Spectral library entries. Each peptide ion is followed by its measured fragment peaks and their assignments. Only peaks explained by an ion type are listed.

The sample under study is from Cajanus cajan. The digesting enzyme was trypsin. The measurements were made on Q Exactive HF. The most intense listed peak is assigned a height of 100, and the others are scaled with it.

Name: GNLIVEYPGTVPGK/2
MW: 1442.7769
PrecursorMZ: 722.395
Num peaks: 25
130.086 9 y1-NH3
136.076 16 Y immonium
147.113 16 y1
155.045 15 b2-NH3
172.071 70 b2
185.165 27 int(IV-CO)
187.108 12 y2-NH3
197.128 9 int(VP)
204.134 17 y2
213.159 19 int(IV)
228.135 8 int(NL)
238.119 16 int(PGT-H2O)
256.129 14 int(PGT)
257.161 18 a3
283.176 4 y3-H2O
285.155 72 b3
301.187 100 y3
355.195 16 int(PGTV)
398.241 9 b4
400.255 4 y4
655.377 43 y7
818.439 18 y8
947.481 11 y9
1046.555 29 y10
1159.633 10 y11
Confidence: 99%

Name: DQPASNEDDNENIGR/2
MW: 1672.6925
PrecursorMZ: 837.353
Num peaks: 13
169.098 25 int(PA)
232.141 41 y2
244.094 52 b2
256.130 15 int(PAS)
702.357 69 y6
715.811 52 y13 2+
817.383 47 y7
932.408 25 y8
1061.449 41 y9
1175.494 63 y10
1262.527 100 y11
1333.560 63 y12
1430.610 99 y13
Confidence: 99%

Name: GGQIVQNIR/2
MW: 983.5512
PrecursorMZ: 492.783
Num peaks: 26
158.092 7 y1-NH3
175.119 31 y1
185.165 4 int(IV-CO)
186.087 7 int(GQ)
200.139 2 int(VQ-CO)
213.159 2 int(IV)
215.113 6 a3
226.082 2 b3-NH3
228.134 6 int(VQ)
243.109 41 b3
271.176 3 y2-NH3
288.203 5 y2
328.198 4 a4
342.177 6 int(VQN)
356.193 6 b4
385.217 6 y3-NH3
402.246 13 y3
427.264 2 a5
455.261 3 b5
512.294 8 y4-H2O
513.279 7 y4-NH3
530.304 44 y4
612.350 4 y5-NH3
629.373 100 y5
742.457 56 y6
853.486 6 y7-NH3
Confidence: 99%